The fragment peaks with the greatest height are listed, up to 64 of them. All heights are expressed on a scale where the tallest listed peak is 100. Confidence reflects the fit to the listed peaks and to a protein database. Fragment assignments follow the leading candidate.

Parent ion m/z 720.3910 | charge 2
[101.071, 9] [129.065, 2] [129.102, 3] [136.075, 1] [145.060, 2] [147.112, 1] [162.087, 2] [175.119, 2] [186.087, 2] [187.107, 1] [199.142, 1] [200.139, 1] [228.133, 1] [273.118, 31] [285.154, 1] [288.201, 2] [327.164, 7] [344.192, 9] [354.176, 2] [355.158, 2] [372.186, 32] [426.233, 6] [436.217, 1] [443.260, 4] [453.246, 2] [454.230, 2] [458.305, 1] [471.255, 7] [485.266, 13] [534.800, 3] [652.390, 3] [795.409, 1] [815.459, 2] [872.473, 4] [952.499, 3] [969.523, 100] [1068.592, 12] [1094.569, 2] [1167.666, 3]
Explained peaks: y1 +R 175.119 | y2 +L 288.201 | y4 +AV 458.305 | y6 +GH 652.390 | y8 +GY 872.473 | y9 +P 969.523 | y9^2 485.266 | y10 +V 1068.592 | y10^2 534.800 | y11 +V 1167.666 | b2 +SG 145.060 | b3 +Q 273.118 | b4 +V 372.186 | b5 +V 471.255 | y9-17 952.499 | b4-18 354.176 | b4-17 355.158 | b5-18 453.246 | b5-17 454.230 | a4 344.192 | a5 443.260 | GQ internal 186.087 | VV internal 199.142 | QV-28 internal 200.139 | QV internal 228.133 | GQV internal 285.154 | imm(Q) 101.071 | imm(Y) 136.075
Peptide: SGQVVPGYGHAVLR (near certain, 99%)
Chemical formula: C64H102N20O18
Monoisotopic mass: 1438.7681 Da
Mass error: -0.5 ppm
Share of listed intensity explained: 90%
Bonds covered: 9 of 13
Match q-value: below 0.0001
Residues whose order the peaks leave open: S1-G2, G7-Y8, G9-H10, A11-V12

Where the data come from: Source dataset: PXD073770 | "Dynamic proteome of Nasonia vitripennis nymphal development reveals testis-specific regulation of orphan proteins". Sampled organism(s): Nasonia vitripennis. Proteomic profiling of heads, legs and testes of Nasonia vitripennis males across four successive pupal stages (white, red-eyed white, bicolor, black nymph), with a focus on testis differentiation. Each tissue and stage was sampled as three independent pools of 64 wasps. Enzyme: trypsin. Acquired on Q Exactive HF.